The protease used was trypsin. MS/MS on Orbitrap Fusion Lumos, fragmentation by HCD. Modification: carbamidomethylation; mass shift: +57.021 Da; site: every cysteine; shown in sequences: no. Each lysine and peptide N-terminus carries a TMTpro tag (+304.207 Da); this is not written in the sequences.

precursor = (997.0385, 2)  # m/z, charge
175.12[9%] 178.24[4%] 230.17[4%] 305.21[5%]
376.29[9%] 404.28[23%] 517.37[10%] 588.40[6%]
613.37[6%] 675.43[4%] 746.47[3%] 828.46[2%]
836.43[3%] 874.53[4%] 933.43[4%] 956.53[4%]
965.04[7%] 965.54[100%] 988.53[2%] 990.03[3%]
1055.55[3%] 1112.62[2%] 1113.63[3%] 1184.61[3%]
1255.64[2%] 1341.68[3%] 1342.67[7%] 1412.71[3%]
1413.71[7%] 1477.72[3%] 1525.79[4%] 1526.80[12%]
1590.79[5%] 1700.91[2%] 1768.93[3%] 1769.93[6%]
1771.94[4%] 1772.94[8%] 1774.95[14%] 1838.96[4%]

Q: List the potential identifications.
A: VIASAQSGM[Oxidation]SQPLLDR [0.99]

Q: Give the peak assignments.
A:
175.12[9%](y1) 178.24[4%](unassigned) 230.17[4%](unassigned) 305.21[5%](cleaved tag)
376.29[9%](a1) 404.28[23%](b1) 517.37[10%](b2) 588.40[6%](b3)
613.37[6%](y5) 675.43[4%](b4) 746.47[3%](b5) 828.46[2%](y7)
836.43[3%](unassigned) 874.53[4%](b6) 933.43[4%](unassigned) 956.53[4%](unassigned)
965.04[7%](precursor-CH4SO²⁺) 965.54[100%](unassigned) 988.53[2%](precursor-NH3²⁺) 990.03[3%](unassigned)
1055.55[3%](y10-CH4SO) 1112.62[2%](unassigned) 1113.63[3%](unassigned) 1184.61[3%](unassigned)
1255.64[2%](unassigned) 1341.68[3%](y13-CH4SO) 1342.67[7%](unassigned) 1412.71[3%](y14-CH4SO)
1413.71[7%](unassigned) 1477.72[3%](unassigned) 1525.79[4%](y15-CH4SO) 1526.80[12%](unassigned)
1590.79[5%](unassigned) 1700.91[2%](unassigned) 1768.93[3%](unassigned) 1769.93[6%](unassigned)
1771.94[4%](unassigned) 1772.94[8%](unassigned) 1774.95[14%](unassigned) 1838.96[4%](unassigned)

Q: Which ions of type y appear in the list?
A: y1, y5 and y7.

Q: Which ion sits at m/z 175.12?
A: The identity of the m/z 175.12 peak is y1: the last residue (R), charge 1+.